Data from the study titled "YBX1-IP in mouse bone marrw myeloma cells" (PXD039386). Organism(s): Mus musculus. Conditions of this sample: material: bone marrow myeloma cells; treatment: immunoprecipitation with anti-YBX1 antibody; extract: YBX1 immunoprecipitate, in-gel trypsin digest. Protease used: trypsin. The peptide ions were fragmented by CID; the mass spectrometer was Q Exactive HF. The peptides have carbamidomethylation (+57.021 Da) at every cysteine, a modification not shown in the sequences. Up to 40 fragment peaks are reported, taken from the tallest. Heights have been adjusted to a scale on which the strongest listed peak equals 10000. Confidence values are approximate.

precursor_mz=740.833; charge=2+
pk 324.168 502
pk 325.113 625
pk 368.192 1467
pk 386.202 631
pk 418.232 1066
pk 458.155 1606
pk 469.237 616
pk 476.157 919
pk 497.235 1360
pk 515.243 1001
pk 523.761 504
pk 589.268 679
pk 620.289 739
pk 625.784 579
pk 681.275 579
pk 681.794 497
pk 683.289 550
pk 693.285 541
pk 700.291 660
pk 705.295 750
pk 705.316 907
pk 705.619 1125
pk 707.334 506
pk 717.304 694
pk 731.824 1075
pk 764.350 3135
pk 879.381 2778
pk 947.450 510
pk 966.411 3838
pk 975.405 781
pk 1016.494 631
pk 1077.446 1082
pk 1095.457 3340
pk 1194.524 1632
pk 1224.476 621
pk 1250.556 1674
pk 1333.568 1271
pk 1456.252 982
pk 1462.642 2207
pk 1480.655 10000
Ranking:
* AGGTVESDGSAESTGR (confidence 0.99)
Formula: C56H93N19O28
Source protein: Trinucleotide repeat-containing gene 6A protein (Tnrc6a, Q3UHK8)
Organism: Mus musculus
Order not fixed by the main ion series: G2-T4, A11-R16
Labelled peaks: 1480.655 precursor, 966.411 y10, 1095.457 y11, 764.350 y8, 879.381 y9, 1194.524 y12, 368.192 b5-18, 497.235 b6-18, 1077.446 y11-18, 731.824 precursor-18^2, 515.243 b6, 705.316 y15^2, 620.289 y6, 717.304 b8, 386.202 b5, 707.334 y7